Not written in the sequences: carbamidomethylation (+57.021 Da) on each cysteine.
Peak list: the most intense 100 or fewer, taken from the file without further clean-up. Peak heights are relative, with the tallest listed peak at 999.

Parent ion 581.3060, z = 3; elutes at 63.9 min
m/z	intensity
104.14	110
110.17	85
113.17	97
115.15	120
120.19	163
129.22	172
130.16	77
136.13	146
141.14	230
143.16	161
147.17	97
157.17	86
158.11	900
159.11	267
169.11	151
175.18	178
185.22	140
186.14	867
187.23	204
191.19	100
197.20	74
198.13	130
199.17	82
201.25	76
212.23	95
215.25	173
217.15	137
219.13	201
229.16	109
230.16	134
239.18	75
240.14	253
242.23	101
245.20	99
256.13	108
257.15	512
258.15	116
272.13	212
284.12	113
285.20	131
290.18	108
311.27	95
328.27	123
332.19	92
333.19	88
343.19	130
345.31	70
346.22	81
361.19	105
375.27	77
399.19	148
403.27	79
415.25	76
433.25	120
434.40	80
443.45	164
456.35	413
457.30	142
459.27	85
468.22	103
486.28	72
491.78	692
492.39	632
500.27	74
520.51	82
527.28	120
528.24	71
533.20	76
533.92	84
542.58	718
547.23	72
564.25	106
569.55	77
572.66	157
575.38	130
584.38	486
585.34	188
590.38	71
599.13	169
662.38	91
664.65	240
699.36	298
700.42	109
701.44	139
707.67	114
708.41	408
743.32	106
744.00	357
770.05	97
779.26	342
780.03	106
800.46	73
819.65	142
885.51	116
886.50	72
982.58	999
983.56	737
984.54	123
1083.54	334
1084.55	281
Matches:
1) NAAASMITPWDKPAIR (very high)
Modified residues: none
Chemical formula: C77H124N22O22S
Calculated mass: 1740.8981 Da
Precursor mass error: -1.1 ppm
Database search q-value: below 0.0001
Protein match: Putative major capsid protein (SPN3US_0075, G5DEG8)
Protein's organism: Salmonella phage
Observed mass: 1740.896 Da
Fragment ions:
imm. M	104.14
y1-H2O	157.17
a2	158.11
imm. W	159.11
b2-NH3	169.11
y1	175.18
b2	186.14
a3	229.16
b3-H2O	239.18
b3-NH3	240.14
b3	257.15
b4 or y8+++	328.27
b5	415.25
y7++ or y11+++	443.45
y4	456.35
y4 iso1	457.30
y8++	491.78
y9++	542.58
precursor-H2O+++	575.38
y5	584.38
y5 iso1	585.34
y10++	599.13
y11++	664.65
y6	699.36
y6 iso1	700.42
y14++	779.26
y7	885.51
y7 iso1	886.50
y8	982.58
y8 iso1	983.56
y9	1083.54
y9 iso1	1084.55

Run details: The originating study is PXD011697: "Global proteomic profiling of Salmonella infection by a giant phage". The sample is from Salmonella phage SPN3US. Recorded for this sample: material: cells; medium: M9CA medium with glucose. The proteins were cleaved with trypsin. For these measurements the instrument was Orbitrap Fusion Lumos. MS2 resolution: low (0.5 m/z tolerance).